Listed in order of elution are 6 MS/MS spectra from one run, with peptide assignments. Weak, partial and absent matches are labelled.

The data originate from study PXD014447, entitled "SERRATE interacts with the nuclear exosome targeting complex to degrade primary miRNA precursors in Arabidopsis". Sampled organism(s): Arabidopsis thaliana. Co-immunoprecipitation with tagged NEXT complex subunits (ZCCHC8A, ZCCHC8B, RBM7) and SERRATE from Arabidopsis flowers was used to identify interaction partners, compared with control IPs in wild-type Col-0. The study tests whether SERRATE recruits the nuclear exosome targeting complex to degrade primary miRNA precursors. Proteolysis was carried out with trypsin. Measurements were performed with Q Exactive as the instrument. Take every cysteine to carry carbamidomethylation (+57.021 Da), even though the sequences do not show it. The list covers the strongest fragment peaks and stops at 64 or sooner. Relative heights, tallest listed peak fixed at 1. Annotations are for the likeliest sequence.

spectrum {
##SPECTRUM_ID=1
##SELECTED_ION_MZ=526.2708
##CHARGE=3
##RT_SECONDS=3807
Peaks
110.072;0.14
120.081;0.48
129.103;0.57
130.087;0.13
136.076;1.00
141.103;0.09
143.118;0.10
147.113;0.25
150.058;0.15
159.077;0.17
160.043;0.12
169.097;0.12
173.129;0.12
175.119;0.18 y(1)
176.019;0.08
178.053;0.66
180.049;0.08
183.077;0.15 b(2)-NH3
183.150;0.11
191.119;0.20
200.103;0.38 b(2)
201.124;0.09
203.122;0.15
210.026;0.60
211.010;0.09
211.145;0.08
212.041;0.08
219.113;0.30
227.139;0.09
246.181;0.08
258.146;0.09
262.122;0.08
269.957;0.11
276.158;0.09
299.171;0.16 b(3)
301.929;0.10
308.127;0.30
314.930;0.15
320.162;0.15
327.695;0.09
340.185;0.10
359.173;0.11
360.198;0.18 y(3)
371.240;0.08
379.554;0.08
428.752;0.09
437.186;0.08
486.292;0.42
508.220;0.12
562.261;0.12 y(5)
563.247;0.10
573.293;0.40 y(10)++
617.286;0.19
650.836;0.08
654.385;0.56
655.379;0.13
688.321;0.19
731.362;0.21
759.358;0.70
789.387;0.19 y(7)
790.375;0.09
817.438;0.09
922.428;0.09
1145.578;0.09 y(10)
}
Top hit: AQVMPMKNLSDGQR with an M+2 precursor
Conf.: likely, 80%
Also possible: none

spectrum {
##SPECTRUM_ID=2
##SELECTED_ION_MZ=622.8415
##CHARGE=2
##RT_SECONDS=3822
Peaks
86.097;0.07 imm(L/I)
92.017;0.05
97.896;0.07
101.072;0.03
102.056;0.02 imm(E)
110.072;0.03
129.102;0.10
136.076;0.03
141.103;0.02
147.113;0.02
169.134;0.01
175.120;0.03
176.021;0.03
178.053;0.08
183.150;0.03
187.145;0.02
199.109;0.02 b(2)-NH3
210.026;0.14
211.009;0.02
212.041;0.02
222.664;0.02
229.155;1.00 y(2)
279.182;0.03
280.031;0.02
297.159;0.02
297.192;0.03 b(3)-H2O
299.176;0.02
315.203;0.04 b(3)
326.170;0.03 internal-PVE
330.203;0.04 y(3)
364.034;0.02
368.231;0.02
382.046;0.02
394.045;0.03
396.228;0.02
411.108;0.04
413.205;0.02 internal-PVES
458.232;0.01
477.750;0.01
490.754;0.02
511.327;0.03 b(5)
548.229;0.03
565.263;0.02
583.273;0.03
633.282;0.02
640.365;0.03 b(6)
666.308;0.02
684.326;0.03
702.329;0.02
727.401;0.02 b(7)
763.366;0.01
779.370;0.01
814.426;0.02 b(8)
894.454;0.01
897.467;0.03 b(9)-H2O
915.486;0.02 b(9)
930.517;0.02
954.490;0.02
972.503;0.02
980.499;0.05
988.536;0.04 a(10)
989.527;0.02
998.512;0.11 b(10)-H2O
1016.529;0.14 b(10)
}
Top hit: KSVPVESSTTPL
Conf.: confident, 99%
Also possible: none
Theoretical neutral mass: 1243.6660 Da
Backbone bonds with an ion: 7 of 11
Residues the ladder does not order: K1-V3, P4-V5, P11-L12

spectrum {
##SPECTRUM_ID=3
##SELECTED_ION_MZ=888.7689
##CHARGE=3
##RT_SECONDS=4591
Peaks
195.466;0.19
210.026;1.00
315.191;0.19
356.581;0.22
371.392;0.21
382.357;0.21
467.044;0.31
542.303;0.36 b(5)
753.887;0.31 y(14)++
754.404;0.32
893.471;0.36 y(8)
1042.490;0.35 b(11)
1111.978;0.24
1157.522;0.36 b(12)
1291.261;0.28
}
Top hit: RANSLPGSGSDDPTEASKPIFQSSSK with an M+1 precursor
Conf.: possible, 60%
Also possible: none

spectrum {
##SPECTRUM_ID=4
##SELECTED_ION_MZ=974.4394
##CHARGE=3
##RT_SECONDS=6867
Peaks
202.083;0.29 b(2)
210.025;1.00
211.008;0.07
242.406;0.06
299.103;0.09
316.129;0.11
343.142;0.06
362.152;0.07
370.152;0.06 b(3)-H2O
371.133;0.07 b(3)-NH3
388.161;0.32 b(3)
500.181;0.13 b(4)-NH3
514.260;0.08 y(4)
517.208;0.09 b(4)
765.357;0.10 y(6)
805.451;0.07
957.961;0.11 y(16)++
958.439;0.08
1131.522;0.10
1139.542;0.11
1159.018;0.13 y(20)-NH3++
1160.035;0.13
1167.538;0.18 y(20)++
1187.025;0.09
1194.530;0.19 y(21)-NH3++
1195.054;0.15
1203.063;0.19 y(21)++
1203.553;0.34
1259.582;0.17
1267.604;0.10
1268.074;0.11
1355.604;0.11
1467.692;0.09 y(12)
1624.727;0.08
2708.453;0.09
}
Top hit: SNWEAGNTFTCSVLH[+15.9949]EGLHNHHTEK
Conf.: unlikely, 15%
Also possible: SNWEAGNTFTCSVLHEGLH[+15.9949]NHHTEK - unlikely, 15%

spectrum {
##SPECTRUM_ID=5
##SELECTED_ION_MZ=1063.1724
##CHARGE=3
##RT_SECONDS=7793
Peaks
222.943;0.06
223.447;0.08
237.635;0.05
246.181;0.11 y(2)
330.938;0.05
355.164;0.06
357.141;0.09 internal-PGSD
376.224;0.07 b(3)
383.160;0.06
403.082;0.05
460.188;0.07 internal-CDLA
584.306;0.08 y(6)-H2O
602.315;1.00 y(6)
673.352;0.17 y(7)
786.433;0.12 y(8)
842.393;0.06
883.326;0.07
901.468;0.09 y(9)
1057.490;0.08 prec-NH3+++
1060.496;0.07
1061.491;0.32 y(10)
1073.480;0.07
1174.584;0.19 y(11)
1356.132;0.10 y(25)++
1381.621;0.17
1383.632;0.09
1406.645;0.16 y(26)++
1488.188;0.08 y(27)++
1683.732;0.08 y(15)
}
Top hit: LVYTNDQGETVKGVCSN[+0.9840]FLCDLAPGSDVK
Conf.: possible, 55%
Also possible: LVYTN[+0.9840]DQGETVKGVCSNFLCDLAPGSDVK - unlikely, 25%

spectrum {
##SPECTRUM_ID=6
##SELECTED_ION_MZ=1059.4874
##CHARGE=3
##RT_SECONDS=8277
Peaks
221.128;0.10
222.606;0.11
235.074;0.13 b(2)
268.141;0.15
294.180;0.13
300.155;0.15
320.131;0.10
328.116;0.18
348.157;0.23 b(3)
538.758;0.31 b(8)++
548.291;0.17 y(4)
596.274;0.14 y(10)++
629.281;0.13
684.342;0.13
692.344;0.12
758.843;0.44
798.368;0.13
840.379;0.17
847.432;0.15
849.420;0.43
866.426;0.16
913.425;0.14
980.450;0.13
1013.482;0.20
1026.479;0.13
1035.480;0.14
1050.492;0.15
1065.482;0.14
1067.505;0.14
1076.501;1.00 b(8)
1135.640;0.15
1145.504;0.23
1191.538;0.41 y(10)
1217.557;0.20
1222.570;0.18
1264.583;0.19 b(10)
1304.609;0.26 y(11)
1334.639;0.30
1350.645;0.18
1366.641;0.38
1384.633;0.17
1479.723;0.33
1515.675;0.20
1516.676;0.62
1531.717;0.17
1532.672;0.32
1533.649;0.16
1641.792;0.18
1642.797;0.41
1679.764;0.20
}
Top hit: M[+15.9949]SLWYEHLGMLDETFLDPSSQECIQK with an M+3 precursor
Conf.: possible, 45%
Also possible: MSLWYEHLGM[+15.9949]LDETFLDPSSQECIQK with an M+3 precursor - unlikely, 10%